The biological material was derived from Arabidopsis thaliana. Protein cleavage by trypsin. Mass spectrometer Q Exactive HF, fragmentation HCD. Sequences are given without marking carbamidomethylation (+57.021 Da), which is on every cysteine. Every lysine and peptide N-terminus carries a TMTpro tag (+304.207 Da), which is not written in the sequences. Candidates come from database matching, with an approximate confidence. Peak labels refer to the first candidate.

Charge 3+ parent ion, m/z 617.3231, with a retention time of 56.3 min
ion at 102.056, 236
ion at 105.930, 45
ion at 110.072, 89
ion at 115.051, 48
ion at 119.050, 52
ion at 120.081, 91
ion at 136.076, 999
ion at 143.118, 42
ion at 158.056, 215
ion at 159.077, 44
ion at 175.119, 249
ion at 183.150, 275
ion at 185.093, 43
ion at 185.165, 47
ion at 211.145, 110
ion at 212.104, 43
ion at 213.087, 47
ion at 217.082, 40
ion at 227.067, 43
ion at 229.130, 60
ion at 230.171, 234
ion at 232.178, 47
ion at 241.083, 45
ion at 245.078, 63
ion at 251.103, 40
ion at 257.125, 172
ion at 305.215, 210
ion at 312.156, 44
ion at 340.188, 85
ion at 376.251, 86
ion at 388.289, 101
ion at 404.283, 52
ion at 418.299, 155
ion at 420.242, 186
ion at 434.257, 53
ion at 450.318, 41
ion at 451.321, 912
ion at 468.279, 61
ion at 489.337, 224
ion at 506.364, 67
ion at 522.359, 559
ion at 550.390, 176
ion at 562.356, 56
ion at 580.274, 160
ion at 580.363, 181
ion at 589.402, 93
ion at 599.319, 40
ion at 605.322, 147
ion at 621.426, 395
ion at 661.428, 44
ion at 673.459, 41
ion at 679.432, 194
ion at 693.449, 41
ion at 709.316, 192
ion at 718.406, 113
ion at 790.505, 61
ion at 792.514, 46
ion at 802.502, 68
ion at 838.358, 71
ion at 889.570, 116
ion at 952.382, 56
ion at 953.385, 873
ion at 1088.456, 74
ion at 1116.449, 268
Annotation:
451.321,y(1)
522.359,y(2)
621.426,y(3)
420.242,b(1)
580.274,b(2)
709.316,b(3)
838.358,b(4)
953.385,b(5)
1116.449,b(6)
1088.456,a(6)
217.082,int. ED-28
227.067,int. ED-18
245.078,int. ED
102.056,imm(E)
136.076,imm(Y)
305.215,whole tag
Proposed peptides:
1. DCEEDYIVAK [confident]
Modified residues: only the fixed ones
Theoretical neutral mass: 1848.9425 Da
Mass error: +2.7 ppm
Matched intensity: 54%
Residues the ladder does not order: none